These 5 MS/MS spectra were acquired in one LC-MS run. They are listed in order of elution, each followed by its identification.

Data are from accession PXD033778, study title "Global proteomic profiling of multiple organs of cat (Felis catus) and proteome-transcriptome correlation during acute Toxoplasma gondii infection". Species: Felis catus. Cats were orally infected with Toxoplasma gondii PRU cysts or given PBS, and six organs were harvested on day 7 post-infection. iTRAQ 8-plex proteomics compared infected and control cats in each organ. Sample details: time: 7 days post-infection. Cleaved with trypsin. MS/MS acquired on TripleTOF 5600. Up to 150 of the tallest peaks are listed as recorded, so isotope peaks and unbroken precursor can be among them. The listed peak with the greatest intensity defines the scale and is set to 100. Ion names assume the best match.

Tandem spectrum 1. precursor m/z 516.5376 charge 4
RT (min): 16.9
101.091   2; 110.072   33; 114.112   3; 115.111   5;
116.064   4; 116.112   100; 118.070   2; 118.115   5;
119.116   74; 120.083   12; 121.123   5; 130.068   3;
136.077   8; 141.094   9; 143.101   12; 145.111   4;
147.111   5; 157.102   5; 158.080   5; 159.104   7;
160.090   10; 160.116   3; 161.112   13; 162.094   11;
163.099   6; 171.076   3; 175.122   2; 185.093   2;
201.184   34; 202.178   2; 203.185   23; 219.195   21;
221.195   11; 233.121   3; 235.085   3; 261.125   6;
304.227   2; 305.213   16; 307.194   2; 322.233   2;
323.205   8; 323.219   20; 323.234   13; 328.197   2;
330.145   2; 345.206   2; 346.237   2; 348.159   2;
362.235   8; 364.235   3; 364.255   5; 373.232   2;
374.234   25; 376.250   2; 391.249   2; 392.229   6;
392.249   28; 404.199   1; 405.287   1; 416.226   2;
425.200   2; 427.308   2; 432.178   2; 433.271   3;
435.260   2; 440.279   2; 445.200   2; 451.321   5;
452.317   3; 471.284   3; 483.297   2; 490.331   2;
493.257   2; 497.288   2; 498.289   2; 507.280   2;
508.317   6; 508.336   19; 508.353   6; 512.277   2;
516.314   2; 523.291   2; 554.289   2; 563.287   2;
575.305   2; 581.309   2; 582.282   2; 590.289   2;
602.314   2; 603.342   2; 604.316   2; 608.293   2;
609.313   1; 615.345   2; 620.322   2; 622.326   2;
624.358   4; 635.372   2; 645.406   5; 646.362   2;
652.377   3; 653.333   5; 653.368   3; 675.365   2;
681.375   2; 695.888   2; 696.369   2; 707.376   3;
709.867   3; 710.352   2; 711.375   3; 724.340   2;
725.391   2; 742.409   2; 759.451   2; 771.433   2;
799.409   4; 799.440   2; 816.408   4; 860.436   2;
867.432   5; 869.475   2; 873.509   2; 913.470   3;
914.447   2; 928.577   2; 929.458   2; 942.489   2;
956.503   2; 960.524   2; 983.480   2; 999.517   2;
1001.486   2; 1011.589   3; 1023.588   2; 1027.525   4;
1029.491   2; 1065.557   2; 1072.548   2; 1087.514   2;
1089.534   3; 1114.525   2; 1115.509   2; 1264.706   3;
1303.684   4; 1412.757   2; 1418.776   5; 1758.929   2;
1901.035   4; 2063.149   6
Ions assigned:
110.072	Imm-H
114.112	reporter ion
115.111	reporter ion
116.112	reporter ion
118.115	reporter ion
119.116	reporter ion
305.213	whole tag
323.205	y3^2
362.235	b1
433.271	b2
451.321	y1
490.331	y2-H2O
508.336	y2
512.277	precursor-NH3^4
645.406	y3
653.368	y9^2
1418.776	b11
2063.149	precursor
First choice: (+304.21)-GADLPM(+15.99)ESAILHGK(+304.21) (confidence 0.90)
PTMs: an iTRAQ 8-plex tag on the N-terminus, oxidation on M6 and an iTRAQ 8-plex tag on K14 | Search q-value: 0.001 | Order not shown by the fragments: D3-P5, M6-L11

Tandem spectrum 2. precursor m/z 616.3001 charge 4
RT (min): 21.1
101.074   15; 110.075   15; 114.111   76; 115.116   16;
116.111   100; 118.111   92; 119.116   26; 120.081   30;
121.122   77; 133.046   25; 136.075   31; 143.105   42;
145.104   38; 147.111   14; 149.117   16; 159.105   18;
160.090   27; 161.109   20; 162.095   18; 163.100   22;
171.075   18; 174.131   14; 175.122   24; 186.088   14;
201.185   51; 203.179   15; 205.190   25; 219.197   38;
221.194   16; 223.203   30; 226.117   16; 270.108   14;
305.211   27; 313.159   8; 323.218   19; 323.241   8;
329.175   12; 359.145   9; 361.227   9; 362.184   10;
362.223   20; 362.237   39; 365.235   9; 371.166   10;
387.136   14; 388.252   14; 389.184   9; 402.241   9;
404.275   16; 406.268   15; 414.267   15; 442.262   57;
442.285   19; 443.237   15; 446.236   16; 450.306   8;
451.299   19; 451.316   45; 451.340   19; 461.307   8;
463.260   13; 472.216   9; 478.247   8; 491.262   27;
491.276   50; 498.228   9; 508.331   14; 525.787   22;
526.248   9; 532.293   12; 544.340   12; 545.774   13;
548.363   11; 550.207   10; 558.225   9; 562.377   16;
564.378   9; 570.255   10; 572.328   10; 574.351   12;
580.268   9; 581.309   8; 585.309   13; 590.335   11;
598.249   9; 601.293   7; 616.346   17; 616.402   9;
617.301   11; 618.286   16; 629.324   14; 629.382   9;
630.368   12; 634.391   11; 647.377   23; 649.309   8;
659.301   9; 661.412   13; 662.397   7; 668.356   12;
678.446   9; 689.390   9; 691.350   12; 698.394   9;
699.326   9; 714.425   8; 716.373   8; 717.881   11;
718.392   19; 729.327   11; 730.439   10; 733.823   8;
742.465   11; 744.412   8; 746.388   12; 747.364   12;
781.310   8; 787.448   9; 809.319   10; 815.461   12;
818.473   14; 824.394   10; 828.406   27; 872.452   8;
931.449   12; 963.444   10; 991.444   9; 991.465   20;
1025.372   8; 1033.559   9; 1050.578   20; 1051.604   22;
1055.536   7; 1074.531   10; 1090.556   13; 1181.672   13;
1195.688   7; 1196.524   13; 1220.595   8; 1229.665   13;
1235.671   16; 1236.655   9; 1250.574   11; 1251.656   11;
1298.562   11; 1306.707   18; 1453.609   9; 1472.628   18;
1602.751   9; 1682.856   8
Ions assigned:
110.075	Imm-H
114.111	reporter ion
115.116	reporter ion
116.111	reporter ion
118.111	reporter ion
119.116	reporter ion
121.122	reporter ion
136.075	Imm-Y
305.211	whole tag
451.316	y1
545.774	b6^2
661.412	y3-NH3
668.356	b3
678.446	y3
733.823	b9^2
828.406	b4
991.465	b5
1250.574	b7
First choice: (+304.21)-HPEC(+57.02)YVC(+57.02)TDC(+57.02)GTNLK(+304.21) (confidence 0.90)
PTMs: an iTRAQ 8-plex tag on the N-terminus, carbamidomethylation on C4, carbamidomethylation on C7, carbamidomethylation on C10 and an iTRAQ 8-plex tag on K15 | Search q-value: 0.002 | Order not shown by the fragments: H1-E3, T8-D9, C10-T12, N13-L14

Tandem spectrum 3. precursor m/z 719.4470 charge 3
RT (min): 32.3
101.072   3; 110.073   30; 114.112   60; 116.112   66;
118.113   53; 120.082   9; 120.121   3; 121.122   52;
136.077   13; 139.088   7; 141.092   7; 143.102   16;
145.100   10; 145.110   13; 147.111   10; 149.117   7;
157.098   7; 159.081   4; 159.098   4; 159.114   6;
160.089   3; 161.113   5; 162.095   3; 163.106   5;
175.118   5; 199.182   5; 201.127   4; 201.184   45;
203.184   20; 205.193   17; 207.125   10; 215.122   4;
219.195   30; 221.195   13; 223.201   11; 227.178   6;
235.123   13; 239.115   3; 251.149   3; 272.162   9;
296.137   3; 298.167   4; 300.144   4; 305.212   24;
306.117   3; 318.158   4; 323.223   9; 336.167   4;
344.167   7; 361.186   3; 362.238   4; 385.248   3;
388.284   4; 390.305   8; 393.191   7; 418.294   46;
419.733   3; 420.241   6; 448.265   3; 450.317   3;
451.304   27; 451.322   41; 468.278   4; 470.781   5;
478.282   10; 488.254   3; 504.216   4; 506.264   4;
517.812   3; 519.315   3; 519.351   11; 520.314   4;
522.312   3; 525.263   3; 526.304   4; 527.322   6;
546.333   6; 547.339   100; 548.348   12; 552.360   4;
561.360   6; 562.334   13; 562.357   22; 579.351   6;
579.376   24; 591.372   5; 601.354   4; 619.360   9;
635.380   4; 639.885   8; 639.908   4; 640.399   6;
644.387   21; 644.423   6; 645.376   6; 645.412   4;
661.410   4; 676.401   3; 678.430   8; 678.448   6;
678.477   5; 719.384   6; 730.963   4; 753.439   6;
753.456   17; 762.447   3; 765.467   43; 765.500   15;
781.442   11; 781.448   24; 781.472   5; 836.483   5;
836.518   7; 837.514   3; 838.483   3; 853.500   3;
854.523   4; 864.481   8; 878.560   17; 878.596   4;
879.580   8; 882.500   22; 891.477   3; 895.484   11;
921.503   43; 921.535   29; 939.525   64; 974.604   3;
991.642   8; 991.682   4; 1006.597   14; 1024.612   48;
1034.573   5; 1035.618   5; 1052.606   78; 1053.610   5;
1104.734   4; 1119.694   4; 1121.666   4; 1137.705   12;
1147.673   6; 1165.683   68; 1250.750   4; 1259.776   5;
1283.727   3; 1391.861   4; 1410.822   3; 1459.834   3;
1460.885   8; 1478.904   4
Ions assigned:
101.072	Imm-Q
110.073	Imm-H
114.112	reporter ion
116.112	reporter ion
118.113	reporter ion
120.121	reporter ion
121.122	reporter ion
239.115	int HT
272.162	int TGL
296.137	int HTG
305.212	whole tag
318.158	int PHT-H2O
336.167	int PHT
390.305	a1
393.191	int PHTG
418.294	b1
451.322	y1
519.351	a2
547.339	b2
548.348	b2+i
562.357	y2-NH3
579.376	y2
639.885	b9^2
644.387	b3
661.410	y3-NH3
678.448	y3
753.456	a4
765.467	y4
781.448	b4
853.500	b13^2
864.481	b5-H2O
878.560	y5
882.500	b5
921.503	b6-H2O
939.525	b6
974.604	y6-NH3
991.642	y6
1024.612	a7
1034.573	b7-H2O
1052.606	b7
1053.610	b7+i
1104.734	y7
1147.673	b8-H2O
1165.683	b8
1391.861	b10
1460.885	b11-H2O
1478.904	b11
First choice: (+304.21)-IEPHTGLLLLSVQK(+304.21) (confidence 0.99)
PTMs: an iTRAQ 8-plex tag on the N-terminus and an iTRAQ 8-plex tag on K14 | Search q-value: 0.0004 | Order not shown by the fragments: none

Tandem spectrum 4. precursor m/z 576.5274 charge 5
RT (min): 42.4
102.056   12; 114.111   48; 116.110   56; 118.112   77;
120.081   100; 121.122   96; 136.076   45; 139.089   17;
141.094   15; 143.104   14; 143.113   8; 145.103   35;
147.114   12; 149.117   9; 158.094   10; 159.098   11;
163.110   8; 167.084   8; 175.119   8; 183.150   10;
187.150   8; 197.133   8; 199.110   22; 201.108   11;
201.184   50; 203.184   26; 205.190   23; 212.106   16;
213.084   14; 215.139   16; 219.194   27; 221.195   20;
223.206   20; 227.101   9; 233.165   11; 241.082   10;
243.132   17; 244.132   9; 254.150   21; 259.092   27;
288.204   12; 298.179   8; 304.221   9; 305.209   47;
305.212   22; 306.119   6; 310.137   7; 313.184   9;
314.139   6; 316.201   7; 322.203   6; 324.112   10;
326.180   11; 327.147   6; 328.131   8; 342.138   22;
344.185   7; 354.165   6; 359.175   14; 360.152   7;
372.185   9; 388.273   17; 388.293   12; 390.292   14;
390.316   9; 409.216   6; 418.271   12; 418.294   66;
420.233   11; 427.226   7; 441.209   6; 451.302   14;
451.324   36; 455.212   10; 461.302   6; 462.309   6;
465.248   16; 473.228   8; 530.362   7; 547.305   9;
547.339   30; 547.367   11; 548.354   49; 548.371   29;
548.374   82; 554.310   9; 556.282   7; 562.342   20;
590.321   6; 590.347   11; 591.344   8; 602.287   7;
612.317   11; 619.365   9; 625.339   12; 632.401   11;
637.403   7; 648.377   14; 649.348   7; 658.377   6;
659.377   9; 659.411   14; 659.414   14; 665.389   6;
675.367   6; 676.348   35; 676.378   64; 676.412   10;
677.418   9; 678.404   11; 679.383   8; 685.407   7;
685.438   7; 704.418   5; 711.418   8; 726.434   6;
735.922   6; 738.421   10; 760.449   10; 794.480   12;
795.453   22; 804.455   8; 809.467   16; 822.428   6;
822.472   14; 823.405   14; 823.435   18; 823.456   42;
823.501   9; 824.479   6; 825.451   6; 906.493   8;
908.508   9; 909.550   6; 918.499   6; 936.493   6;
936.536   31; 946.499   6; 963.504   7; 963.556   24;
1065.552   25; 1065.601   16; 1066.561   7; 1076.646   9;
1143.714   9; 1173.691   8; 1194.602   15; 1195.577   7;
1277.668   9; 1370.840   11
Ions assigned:
102.056	Imm-E
114.111	reporter ion
116.110	reporter ion
118.112	reporter ion
121.122	reporter ion
136.076	Imm-Y
305.212	whole tag
418.294	b1
451.324	y1
473.228	int LEET
530.362	y2-H2O
547.339	b2
548.371	y2
562.342	y9^3
648.377	y11^3
658.377	b3-H2O
676.378	b3
676.412	y6-H2O^2
685.407	y6^2
760.449	int TPEK(+304.21)
795.453	a4
822.472	int PEK(+304.21)Y
823.456	b4
936.536	b5
963.556	y11-NH3^2
1143.714	y4
1194.602	b7
1277.668	b8-H2O
First choice: (+304.21)-IEEFLEETLTPEK(+304.21)YPK(+304.21) (confidence 0.99)
PTMs: an iTRAQ 8-plex tag on the N-terminus, an iTRAQ 8-plex tag on K13 and an iTRAQ 8-plex tag on K16 | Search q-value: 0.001 | Order not shown by the fragments: T8-T10, P11-E12, K13-Y14

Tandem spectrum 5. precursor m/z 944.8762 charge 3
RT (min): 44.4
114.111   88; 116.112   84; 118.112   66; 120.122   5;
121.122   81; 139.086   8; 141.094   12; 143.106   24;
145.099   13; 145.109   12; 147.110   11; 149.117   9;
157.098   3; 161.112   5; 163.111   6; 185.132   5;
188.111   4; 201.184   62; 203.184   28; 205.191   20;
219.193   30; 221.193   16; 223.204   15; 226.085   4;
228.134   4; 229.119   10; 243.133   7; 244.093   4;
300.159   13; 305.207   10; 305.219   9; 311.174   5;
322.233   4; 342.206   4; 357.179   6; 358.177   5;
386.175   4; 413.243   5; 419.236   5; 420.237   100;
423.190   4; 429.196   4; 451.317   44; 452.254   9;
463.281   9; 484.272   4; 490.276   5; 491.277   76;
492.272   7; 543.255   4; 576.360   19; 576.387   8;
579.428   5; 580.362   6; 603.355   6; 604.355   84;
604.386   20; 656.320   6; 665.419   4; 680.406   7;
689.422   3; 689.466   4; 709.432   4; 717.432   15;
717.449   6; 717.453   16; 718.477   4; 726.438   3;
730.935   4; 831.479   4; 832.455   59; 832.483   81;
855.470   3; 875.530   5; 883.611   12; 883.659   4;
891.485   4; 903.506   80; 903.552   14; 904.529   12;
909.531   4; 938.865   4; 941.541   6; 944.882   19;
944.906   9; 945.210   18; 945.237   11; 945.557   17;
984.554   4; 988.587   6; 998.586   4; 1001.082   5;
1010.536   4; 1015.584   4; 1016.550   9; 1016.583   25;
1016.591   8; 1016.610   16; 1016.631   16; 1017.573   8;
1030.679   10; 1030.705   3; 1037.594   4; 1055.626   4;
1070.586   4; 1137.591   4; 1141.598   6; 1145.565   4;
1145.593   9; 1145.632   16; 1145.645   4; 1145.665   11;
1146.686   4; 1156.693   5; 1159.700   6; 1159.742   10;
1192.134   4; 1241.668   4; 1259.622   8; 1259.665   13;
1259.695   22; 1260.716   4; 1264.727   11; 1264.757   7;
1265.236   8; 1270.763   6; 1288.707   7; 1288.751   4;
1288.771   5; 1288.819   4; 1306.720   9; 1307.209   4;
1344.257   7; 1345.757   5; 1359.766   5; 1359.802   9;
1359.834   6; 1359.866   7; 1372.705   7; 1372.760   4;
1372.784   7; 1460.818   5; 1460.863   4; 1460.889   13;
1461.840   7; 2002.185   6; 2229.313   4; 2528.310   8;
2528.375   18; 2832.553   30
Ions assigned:
114.111	reporter ion
116.112	reporter ion
118.112	reporter ion
120.122	reporter ion
121.122	reporter ion
228.134	int NL
229.119	int LD
243.133	int LE
244.093	int EN
357.179	int LEN
420.237	b1
429.196	int DALE
451.317	y1
463.281	a2
491.277	b2
576.360	a3
580.362	y4^2
604.355	b3
680.406	y6^2
717.449	b4
730.935	y7^2
832.483	b5
883.611	y2
903.506	b6
938.865	precursor-H2O^3
998.586	b7-H2O
1001.082	y12^2
1016.591	b7
1030.679	y3
1145.632	b8
1159.742	y4
1241.668	b9-H2O
1259.665	b9
1270.763	y5-H2O
1288.771	y5
1359.802	y6
1372.760	b10
1460.863	y7
First choice: (+304.21)-DAILDALENLTAEEFK(+304.21)K(+304.21) (confidence 0.99)
PTMs: an iTRAQ 8-plex tag on the N-terminus, an iTRAQ 8-plex tag on K16 and an iTRAQ 8-plex tag on K17 | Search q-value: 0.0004 | Order not shown by the fragments: none